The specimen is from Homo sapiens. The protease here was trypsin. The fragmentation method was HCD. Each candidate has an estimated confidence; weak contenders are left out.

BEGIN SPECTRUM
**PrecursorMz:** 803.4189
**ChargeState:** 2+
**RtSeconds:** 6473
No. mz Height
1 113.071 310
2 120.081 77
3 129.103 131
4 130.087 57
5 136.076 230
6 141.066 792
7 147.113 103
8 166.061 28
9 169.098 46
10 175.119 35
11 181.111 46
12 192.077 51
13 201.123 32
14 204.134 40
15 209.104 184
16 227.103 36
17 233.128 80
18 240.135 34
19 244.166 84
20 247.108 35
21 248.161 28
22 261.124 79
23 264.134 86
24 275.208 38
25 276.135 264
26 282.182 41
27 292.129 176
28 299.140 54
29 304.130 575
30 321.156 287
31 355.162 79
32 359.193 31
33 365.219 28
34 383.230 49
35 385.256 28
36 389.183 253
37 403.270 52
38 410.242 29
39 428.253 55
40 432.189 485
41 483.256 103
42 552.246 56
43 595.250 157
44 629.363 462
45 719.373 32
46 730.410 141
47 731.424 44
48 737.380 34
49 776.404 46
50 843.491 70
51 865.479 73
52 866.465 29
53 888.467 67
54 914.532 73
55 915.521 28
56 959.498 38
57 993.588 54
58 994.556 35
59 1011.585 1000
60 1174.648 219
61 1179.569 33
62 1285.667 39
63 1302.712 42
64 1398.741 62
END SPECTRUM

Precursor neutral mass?
1604.823 Da, the result of (m/z minus 1.00728) times 2.

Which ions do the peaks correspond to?
mz,ion
1011.585,y_9
141.066,b_1
304.130,b_2
432.189,b_3
629.363,y_5
113.071,a_1
276.135,a_2
389.183,internal-QYP
136.076,Imm-Y
1174.648,y_10
292.129,internal-YQ
595.250,b_4
730.410,y_6
129.103,y_1-H2O
483.256,internal-PEQK
147.113,y_1
264.134,internal-YQ-CO
233.128,internal-YP-CO
355.162,internal-PEQ
261.124,internal-YP
914.532,y_8
843.491,y_7
130.087,y_1-NH3
552.246,internal-YQYP
403.270,y_3
383.230,internal-PALT
169.098,internal-PA
1302.712,y_11
282.182,internal-PAL
275.208,y_2
227.103,internal-PE
994.556,y_9-NH3
385.256,y_3-H2O

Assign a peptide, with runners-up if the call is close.
[Carbamyl]-PYQYPALTPEQKK
Assignment confidence: 99%

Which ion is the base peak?
m/z 1011.585, ion y_9, the last 9 residues (PALTPEQKK), charge 1+.

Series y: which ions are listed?
y1, y2, y3, y5, y6, y7, y8, y9, y10 and y11.

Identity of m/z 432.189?
m/z 432.189 is b_3: the first 3 residues (PYQ), charge 1+.

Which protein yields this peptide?
Fructose-bisphosphate aldolase A (ALDOA, P04075), residues 2 to 14.